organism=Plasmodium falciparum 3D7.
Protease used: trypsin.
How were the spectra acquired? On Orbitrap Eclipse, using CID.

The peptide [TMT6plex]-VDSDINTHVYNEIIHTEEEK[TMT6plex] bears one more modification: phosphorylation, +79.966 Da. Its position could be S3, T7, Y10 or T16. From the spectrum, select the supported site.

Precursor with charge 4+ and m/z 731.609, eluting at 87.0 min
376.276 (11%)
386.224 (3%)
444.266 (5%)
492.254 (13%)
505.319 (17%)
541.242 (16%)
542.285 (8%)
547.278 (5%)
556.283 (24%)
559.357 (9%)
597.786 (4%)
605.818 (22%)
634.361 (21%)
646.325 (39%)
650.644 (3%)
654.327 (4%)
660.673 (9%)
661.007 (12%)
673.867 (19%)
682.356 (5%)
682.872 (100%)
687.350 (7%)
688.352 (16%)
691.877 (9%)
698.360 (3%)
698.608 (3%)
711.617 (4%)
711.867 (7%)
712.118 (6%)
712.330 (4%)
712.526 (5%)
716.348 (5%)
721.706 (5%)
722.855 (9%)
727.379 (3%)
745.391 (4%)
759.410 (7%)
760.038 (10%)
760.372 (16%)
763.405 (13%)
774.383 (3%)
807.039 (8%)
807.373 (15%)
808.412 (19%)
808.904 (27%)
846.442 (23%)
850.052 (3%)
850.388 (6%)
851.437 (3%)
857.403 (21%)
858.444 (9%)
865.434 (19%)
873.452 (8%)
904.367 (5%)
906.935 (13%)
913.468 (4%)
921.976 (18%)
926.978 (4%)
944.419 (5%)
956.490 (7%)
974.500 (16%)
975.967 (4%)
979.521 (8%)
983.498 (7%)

T16, not Y10, is consistent with y(6)^2+ at 541.242, b(13)^2+ at 865.434 and b(14)^2+ at 921.976. b(8)^2+ at 556.283, y(11)^2+ at 857.403 and b(13)^2+ at 865.434 can be explained by T16 but not by T7. Placement on T16 fits b(8)^2+ at 556.283, b(4) at 646.325 and y(11)^2+ at 857.403; placement on S3 does not. The site is T16: [TMT6plex]-VDSDINTHVYNEIIHT[Phospho]EEEK[TMT6plex].

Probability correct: 0.99
Assigned peaks: 646.325: b(4), 556.283: b(8)^2+, 846.442: y(5)-H3PO4, 605.818: b(9)^2+, 857.403: y(11)^2+, 634.361: y(3), 865.434: b(13)^2+, 808.412: y(11)-H3PO4^2+, 921.976: b(14)^2+, 505.319: y(2), 760.372: y(16)^3+ 13C, 541.242: y(6)^2+, 974.500: b(7), 807.373: b(18)^3+ 13C, 906.935: y(12)^2+, 492.254: y(6)-H3PO4^2+, 763.405: y(4), 661.007: b(15)^3+ 13C, 376.276: y(1), 760.038: y(16)^3+, 660.673: b(15)^3+, 807.039: b(18)^3+, 873.452: b(6), 956.490: b(7)-H2O, 983.498: y(6)-H3PO4, 687.350: b(10)^2+, 759.410: b(5), 850.388: b(19)^3+ 13C, 944.419: y(5), 547.278: b(8)-H2O^2+, 444.266: b(2), 597.786: y(7)^2+, 654.327: y(8)^2+, 913.468: b(14)-NH3^2+, 745.391: y(4)-H2O, 650.644: y(13)^3+, 850.052: b(19)^3+